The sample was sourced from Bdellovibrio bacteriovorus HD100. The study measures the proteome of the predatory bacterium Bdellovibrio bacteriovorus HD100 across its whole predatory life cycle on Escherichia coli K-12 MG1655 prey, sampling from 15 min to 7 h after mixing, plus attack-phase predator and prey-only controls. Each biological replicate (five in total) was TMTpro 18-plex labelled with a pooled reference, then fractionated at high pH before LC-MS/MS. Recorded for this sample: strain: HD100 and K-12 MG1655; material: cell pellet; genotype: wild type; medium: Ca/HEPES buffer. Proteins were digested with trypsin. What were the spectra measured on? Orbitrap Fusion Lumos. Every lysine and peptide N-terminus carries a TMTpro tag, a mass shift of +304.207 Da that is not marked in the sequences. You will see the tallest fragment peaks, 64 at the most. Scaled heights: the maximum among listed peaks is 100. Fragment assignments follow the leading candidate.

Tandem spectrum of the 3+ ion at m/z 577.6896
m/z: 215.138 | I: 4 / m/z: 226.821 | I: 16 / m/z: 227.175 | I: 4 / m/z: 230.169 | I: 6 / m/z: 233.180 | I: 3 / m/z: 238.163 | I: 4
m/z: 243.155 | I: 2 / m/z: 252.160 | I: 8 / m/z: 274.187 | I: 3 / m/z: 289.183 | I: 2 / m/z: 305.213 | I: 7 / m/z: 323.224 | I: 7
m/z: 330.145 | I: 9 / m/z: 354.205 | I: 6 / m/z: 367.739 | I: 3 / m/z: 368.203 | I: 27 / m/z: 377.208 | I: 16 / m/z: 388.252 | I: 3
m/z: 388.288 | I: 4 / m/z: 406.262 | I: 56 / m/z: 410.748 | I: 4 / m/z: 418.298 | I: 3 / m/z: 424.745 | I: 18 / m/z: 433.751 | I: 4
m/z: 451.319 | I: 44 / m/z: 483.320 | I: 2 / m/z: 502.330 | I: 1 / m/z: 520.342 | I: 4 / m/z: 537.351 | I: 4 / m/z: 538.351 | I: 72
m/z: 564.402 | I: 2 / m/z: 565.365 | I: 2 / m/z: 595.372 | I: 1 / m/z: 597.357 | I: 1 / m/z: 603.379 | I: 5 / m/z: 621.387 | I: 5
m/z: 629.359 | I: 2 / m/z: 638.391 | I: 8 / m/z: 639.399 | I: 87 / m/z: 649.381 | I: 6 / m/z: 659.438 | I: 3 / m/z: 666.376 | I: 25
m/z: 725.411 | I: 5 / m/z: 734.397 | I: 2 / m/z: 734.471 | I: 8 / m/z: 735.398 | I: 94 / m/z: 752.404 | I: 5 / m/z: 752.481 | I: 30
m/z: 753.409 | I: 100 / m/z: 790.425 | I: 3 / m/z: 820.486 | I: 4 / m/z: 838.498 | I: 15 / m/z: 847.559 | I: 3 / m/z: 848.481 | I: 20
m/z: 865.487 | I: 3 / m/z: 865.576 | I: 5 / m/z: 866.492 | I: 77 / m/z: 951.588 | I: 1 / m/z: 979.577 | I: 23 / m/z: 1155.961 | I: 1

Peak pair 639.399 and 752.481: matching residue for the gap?
The step is 113.082; leucine or isoleucine (L/I) has residue mass 113.084 and matches it.

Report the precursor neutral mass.
1730.047 Da, i.e. (m/z − 1.00728) × 3.

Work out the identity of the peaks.
451.32 y1 | 538.35 y2 | 639.40 y3 | 752.48 y4 | 406.26 b1 | 666.38 b3 | 753.41 b4 | 866.49 b5 | 979.58 b6 | 520.34 y2-H2O | 621.39 y3-H2O | 734.47 y4-H2O | 367.74 y4-H2O^2+ | 847.56 y5-H2O | 735.40 b4-H2O | 848.48 b5-H2O | 725.41 a4 | 838.50 a5 | 951.59 a6 | 215.14 internal-LT | 227.18 internal-IL | 305.21 tag ion

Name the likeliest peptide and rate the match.
TPYSILLTSK
Conf.: 99%